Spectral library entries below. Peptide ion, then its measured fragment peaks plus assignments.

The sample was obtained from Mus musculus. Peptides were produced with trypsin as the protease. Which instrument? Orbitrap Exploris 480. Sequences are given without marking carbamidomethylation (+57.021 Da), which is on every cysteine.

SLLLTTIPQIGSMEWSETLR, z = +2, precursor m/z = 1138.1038
120.080 1
173.127 1 a2
175.118 2 y1
201.122 5 b2
226.117 2 int PQ
227.174 2 int LL
280.165 2
284.158 1
296.195 2 b3-H2O
298.174 2
310.211 2
314.205 11 b3
339.202 1 int IPQ
379.233 1
397.242 4
409.280 1 b4-H2O
427.289 6 b4
462.267 1
480.279 4
498.289 4
510.326 4 b5-H2O
528.337 2 b5
575.350 3
593.363 12
611.374 7 b6-H2O
706.446 3
724.459 3 b7-H2O
791.400 3 y6
920.448 1 y7
1195.537 10 y10
1308.619 4 y11
1436.683 2 y12
1516.715 3 y13-NH3
1533.729 100 y13
1646.818 2 y14
1647.811 3 y14 isotope
1747.871 3 y15
1748.842 2
1848.916 2 y16
1849.893 2
Probability: 99%